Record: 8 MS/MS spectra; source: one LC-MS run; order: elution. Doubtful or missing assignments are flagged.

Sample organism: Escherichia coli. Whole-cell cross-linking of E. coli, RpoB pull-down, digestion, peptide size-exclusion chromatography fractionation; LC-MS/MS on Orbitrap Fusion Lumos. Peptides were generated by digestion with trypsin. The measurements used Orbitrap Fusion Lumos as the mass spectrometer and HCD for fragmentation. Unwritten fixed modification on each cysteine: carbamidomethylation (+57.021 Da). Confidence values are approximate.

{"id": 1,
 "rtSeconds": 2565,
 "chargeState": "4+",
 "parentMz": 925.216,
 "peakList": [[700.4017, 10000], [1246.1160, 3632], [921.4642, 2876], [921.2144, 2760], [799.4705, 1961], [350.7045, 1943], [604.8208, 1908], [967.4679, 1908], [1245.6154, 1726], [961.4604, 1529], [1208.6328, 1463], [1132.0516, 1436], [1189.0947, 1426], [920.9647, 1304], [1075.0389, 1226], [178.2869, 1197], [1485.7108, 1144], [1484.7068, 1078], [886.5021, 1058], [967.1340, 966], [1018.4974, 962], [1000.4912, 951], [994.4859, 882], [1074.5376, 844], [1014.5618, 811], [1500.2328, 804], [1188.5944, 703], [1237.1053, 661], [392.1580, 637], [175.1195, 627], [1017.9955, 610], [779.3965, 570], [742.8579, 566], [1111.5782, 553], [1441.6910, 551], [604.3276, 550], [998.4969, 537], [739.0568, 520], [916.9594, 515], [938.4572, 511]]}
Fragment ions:
175.1195 → y1 +R
700.4017 → y6
350.7045 → y6(2+)
799.4705 → y7 +V
886.5021 → y8 +S
1014.5618 → y9 +Q
1111.5782 → y10 +N(-17.03)
1208.6328 → y11 +P
604.8208 → y11(2+)
998.4969 → b9
1484.7068 → b13
742.8579 → b13(2+)
961.4604 → b17(2+)
1017.9955 → b18(2+) +L
1074.5376 → b19(2+) +I
1132.0516 → b20(2+) +D
1188.5944 → b21(2+) +L
1245.6154 → b22(2+) +N
967.1340 → b26(3+)
1237.1053 → b22-NH3(2+)
1441.6910 → b26-NH3(2+)
920.9647 → prec-NH3(4+)
921.2144 → prec-NH3(4+) 13C
921.4642 → prec-NH3(4+) 13C2
967.4679 → b26(3+) 13C
1018.4974 → b18(2+) 13C
1075.0389 → b19(2+) 13C
1189.0947 → b21(2+) 13C
1246.1160 → b22(2+) 13C
1485.7108 → b13 13C
Top hit: GVSFEIEHVEKDNPPQDLIDLNPN(-17.03)QSVPTLVDR (toss-up, 40%)

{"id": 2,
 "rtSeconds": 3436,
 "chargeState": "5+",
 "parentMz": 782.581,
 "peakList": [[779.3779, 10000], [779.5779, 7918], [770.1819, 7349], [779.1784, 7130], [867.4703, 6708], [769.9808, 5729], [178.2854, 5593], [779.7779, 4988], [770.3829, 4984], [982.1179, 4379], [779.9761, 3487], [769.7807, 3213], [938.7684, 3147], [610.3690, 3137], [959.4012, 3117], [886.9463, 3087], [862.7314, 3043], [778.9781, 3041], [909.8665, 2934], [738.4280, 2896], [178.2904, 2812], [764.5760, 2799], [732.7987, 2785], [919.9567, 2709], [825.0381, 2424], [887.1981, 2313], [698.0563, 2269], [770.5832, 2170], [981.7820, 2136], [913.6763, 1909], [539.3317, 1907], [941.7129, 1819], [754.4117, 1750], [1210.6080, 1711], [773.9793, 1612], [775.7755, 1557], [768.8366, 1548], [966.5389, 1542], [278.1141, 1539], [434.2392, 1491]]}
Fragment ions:
539.3317 → y5
610.3690 → y6 +A
738.4280 → y7 +Q
867.4703 → y8 +E
434.2392 → y8(2+)
966.5389 → y9 +V
1210.6080 → y11 +DE
754.4117 → y14(2+) +ALL
909.8665 → b15(2+)
959.4012 → b16(2+) +V
825.0381 → b21(3+)
862.7314 → b22(3+) +L
938.7684 → b24(3+) +LD
981.7820 → b25(3+) +E
769.7807 → prec-CH4SO(5+)
778.9781 → prec-H2O(5+)
779.1784 → prec-NH3(5+)
769.9808 → prec-CH4SO(5+) 13C
770.1819 → prec-CH4SO(5+) 13C2
770.3829 → prec-CH4SO(5+) 13C3
779.3779 → prec-NH3(5+) 13C
779.5779 → prec-NH3(5+) 13C2
779.7779 → prec-NH3(5+) 13C3
982.1179 → b25(3+) 13C
Top hit: MSM(+15.99)GHEVVGHW(+31.99)FNEEVKENLALLDEVEQAAHALK (long shot, 25%); M(+15.99)SMGHEVVGHW(+31.99)FNEEVKENLALLDEVEQAAHALK (long shot, 10%)

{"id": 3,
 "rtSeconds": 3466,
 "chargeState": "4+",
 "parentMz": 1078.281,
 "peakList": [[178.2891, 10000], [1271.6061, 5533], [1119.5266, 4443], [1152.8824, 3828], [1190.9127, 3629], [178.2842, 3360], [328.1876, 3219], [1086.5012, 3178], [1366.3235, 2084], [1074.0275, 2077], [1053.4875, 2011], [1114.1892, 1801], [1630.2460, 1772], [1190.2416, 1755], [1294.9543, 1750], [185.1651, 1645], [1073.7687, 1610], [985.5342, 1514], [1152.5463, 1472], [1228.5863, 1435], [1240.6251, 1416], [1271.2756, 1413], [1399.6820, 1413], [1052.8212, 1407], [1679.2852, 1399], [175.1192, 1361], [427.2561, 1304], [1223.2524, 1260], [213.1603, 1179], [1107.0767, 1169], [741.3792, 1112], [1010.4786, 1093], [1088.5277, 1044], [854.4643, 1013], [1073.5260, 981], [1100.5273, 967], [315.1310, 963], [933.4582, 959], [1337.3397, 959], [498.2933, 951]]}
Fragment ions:
175.1192 → y1 +R
1107.0767 → y20(2+)
1052.8212 → y28(3+)
1086.5012 → y29(3+) +T
1119.5266 → y30(3+) +V
1152.5463 → y31(3+) +V
1190.2416 → y32(3+) +L
1228.5863 → y33(3+) +D
1271.2756 → y34(3+) +Q
1294.9543 → y35(3+) +A
1366.3235 → y37(3+) +DV
213.1603 → b2 +LV
328.1876 → b3 +D
427.2561 → b4 +V
498.2933 → b5 +A
741.3792 → b7 +QD
854.4643 → b8 +L
185.1651 → a2
1073.5260 → prec-H2O(4+)
1073.7687 → prec-NH3(4+)
315.1310 → internal AQD
1074.0275 → prec-NH3(4+) 13C
1152.8824 → y31(3+) 13C
1271.6061 → y34(3+) 13C
Top hit: LVDVAQDLVVTEDDCGTHEGIMMTPVIEGGDVKEPLRDR as its M+1 isotope (toss-up, 40%)

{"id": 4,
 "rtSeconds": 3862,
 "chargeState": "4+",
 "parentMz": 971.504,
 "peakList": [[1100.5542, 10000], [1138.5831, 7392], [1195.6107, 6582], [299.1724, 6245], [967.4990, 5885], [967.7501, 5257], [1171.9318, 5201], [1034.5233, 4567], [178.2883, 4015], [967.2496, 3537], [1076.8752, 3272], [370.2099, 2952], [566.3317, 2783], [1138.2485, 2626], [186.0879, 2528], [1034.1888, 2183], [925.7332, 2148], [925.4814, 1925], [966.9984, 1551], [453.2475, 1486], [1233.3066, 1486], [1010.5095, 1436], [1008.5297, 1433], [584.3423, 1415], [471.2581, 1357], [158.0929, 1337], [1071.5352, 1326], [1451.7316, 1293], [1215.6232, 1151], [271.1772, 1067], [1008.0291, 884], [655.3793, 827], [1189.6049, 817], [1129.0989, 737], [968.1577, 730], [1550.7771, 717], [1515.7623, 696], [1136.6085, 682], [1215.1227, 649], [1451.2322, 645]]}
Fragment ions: no assignments
Top hit: no confident match

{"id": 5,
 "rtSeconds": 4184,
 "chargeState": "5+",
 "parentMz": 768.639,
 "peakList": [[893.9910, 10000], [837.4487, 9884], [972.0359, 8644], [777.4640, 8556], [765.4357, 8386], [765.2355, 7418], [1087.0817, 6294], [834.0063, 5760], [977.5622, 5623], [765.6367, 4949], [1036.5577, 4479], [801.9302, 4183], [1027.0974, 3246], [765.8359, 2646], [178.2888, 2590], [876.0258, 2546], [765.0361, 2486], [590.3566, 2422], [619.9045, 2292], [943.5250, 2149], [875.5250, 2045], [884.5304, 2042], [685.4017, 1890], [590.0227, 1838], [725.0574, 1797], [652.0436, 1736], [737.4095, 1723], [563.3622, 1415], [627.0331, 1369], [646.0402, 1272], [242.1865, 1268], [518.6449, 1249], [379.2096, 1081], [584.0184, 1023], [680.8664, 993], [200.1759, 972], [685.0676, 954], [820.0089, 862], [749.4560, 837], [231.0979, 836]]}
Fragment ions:
680.8664 → y11(2+)
737.4095 → y12(2+) +I
801.9302 → y13(2+) +E
837.4487 → y14(2+) +A
893.9910 → y15(2+) +L
943.5250 → y16(2+) +V
972.0359 → y17(2+) +G
1036.5577 → y18(2+) +E
1087.0817 → y19(2+) +T
725.0574 → y19(3+)
379.2096 → b4
563.3622 → b11(2+)
619.9045 → b12(2+) +L
777.4640 → b16(2+)
518.6449 → b16(3+)
834.0063 → b17(2+) +L
884.5304 → b18(2+) +T
590.0227 → b18(3+)
977.5622 → b20(2+) +EG
652.0436 → b20(3+)
1027.0974 → b21(2+) +V
685.0676 → b21(3+)
242.1865 → y2-H2O
875.5250 → b18-H2O(2+)
765.0361 → prec-H2O(5+)
765.2355 → prec-NH3(5+)
231.0979 → internal TE
590.3566 → b18(3+) 13C
685.4017 → b21(3+) 13C
765.4357 → prec-NH3(5+) 13C
765.6367 → prec-NH3(5+) 13C2
765.8359 → prec-NH3(5+) 13C3
876.0258 → b18-H2O(2+) 13C
Top hit: GLAHPLKPVVLLGSNGLTEGVLAEIEQALEHHE(+14.02)LIK (long shot, 15%); GLAHPLKPVVLLGSNGLTEGVLAEIEQALE(+14.02)HHELIK (long shot, 10%); GLAHPLKPVVLLGSNGLTEGVLAEIE(+14.02)QALEHHELIK (long shot, 10%)

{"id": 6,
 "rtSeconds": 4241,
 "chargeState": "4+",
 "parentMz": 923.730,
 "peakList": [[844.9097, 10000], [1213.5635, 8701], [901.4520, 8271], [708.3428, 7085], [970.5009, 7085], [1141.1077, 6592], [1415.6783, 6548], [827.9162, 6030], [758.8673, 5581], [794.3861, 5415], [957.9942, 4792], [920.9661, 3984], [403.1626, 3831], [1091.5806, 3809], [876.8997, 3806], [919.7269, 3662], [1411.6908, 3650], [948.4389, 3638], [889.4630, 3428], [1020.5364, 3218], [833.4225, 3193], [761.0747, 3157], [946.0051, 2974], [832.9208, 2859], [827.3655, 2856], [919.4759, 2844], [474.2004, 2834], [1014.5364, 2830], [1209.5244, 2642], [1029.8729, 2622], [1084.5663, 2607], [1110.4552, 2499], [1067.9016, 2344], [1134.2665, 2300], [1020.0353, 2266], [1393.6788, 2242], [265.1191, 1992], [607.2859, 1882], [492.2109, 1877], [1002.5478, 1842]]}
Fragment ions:
948.4389 → y8
1415.6783 → y12
708.3428 → y12(2+)
758.8673 → y13(2+) +T
794.3861 → y14(2+) +A
844.9097 → y15(2+) +T
901.4520 → y16(2+) +L
957.9942 → y17(2+) +L
1014.5364 → y18(2+) +L
1141.1077 → y21(2+) +PGV
761.0747 → y21(3+)
1029.8729 → y28(3+)
492.2109 → b4
1411.6908 → b12
832.9208 → b15(2+) +PGV
889.4630 → b16(2+) +L
946.0051 → b17(2+) +L
1002.5478 → b18(2+) +L
403.1626 → b3-H2O
474.2004 → b4-H2O
1393.6788 → b12-H2O
265.1191 → a2
919.4759 → prec-NH3(4+)
833.4225 → b15(2+) 13C
919.7269 → prec-NH3(4+) 13C
Top hit: EYQAIEQLAEHVPGVLLLTATPEQLGME(+14.02)SHFAR (long shot, 35%)

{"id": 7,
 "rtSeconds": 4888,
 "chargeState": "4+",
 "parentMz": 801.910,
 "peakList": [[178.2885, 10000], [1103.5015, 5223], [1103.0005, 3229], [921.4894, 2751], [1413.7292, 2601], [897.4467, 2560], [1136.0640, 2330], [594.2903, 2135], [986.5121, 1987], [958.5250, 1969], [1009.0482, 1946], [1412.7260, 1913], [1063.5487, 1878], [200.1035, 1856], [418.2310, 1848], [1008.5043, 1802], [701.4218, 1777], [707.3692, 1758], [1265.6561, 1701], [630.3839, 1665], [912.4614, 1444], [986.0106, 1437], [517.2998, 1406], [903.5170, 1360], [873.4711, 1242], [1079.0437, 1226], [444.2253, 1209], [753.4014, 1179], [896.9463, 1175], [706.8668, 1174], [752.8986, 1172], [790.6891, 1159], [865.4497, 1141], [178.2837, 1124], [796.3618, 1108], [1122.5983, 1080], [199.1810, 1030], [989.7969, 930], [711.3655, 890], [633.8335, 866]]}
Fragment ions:
418.2310 → y4
517.2998 → y5 +V
630.3839 → y6 +L
701.4218 → y7 +A
903.5170 → y9 +TT
1063.5487 → y10 +C
896.9463 → y17(2+)
912.4614 → b9
1122.5983 → b11 +PL
1265.6561 → b12 +E(+14.02)
1412.7260 → b13 +F
706.8668 → b13(2+)
707.3692 → b13(2+) 13C
1413.7292 → b13 13C
Top hit: LDGASLHFAPLE(+14.02)FPAVADFECTTALVEAAK (toss-up, 40%)

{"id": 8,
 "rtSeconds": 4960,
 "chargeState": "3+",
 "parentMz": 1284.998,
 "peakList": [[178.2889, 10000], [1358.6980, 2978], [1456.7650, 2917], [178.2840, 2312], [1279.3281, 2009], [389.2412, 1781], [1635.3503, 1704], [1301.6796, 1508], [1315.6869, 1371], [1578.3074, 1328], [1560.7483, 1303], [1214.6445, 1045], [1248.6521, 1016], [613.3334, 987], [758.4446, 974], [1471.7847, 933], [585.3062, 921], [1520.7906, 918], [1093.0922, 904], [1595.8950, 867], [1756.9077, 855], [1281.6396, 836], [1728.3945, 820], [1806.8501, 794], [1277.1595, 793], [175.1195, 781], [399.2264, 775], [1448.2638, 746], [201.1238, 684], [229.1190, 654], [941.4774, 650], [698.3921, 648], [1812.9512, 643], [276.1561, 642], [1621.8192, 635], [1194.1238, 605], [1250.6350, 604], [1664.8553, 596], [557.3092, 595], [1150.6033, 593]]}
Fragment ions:
1595.8950 → y16
1093.0922 → y21(2+)
1150.6033 → y22(2+) +N(+0.98)
1194.1238 → y23(2+) +S
1456.7650 → y28(2+)
1520.7906 → y29(2+) +Q
1578.3074 → y30(2+) +D
1812.9512 → y34(2+)
229.1190 → b2 +DL
399.2264 → b4 +IG
585.3062 → b5 +W
698.3921 → b6 +I
941.4774 → b8 +DQ
1448.2638 → y28-NH3(2+)
201.1238 → a2
557.3092 → a5
1279.3281 → prec-NH3(3+)
Top hit: DLIGWIDQPSVELSN(+0.98)ALMHHPDINLILATGGPGMVK (very likely, 85%)
Protein: Bifunctional aldehyde-alcohol dehydrogenase AdhE (adhE, P0A9Q8)
Residues: 165-200